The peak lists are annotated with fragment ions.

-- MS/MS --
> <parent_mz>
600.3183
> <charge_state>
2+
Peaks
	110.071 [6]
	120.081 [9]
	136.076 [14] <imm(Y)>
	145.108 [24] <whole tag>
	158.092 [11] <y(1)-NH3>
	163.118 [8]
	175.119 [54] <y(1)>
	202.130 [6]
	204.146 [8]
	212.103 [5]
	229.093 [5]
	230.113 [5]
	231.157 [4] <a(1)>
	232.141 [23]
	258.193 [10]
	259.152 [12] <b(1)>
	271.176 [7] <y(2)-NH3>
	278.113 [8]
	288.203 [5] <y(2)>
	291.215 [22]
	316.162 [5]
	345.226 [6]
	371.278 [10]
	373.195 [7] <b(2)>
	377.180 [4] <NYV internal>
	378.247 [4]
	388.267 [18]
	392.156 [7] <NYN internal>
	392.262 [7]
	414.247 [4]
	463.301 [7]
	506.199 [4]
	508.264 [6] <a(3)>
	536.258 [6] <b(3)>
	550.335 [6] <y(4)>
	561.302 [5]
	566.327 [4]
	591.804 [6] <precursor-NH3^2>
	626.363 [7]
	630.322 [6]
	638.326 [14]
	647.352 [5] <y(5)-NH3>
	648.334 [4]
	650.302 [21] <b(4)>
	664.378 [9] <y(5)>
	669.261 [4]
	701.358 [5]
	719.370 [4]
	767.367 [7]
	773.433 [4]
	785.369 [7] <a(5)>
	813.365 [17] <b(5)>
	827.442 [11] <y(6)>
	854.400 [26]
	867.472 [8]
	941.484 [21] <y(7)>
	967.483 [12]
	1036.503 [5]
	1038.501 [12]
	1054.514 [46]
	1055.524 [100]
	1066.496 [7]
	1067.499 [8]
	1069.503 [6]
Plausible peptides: {"[iTRAQ4plex]-NNYNYVIR": "high"}
Modifications: an iTRAQ 4-plex tag on the N-terminus; Molecular formula: C51[13C]3H82N15[15N]O15; Precursor mass error: +0.3 ppm; Protein match: Secreted frizzled-related protein 3 (Frzb, P97401); Position in protein: 193-200; Protein's organism: Mus musculus

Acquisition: Origin (species): Mus musculus. Cleavage enzyme: trypsin. These spectra were measured on Q Exactive.